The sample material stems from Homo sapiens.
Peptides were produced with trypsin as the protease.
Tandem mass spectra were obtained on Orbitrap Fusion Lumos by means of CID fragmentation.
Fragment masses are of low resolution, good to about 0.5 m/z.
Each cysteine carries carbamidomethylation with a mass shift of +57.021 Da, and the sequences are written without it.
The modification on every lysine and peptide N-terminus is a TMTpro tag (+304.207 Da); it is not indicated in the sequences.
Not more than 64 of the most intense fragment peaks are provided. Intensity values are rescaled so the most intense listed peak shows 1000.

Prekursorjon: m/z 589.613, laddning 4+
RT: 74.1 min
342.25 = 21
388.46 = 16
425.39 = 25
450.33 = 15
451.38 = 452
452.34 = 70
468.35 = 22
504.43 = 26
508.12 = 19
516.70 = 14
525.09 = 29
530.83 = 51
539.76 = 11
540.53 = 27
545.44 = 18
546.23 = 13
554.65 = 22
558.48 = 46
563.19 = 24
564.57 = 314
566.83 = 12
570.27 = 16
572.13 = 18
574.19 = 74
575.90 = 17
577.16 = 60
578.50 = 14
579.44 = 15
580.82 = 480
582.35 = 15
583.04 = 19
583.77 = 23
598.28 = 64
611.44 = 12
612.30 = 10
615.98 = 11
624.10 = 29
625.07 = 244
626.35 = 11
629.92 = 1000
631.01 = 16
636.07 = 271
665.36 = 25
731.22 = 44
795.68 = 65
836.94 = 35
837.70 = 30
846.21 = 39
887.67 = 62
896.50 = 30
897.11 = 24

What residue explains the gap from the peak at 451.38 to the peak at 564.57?
Observed difference: 113.19. Matching residue: leucine or isoleucine (L/I). Residue mass: 113.08.

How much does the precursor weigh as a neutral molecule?
In daltons, 2354.423, from (m/z − 1.00728) × 4.

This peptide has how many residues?
It contains 13 residues.

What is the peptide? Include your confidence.
  KVVLEAPDETTLK - secure

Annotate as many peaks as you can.
y(1) (451.38), y(2) (564.57), b(6)²⁺ (625.07), y(1) M+1 (452.34), b(9)²⁺ (795.68), b(8)²⁺ (731.22), b(10)²⁺ (846.21), y(7)²⁺ (554.65)

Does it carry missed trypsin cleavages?
Cleavage did not occur after K1; the total is 1.

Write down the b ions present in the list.
b6, b8, b9 and b10.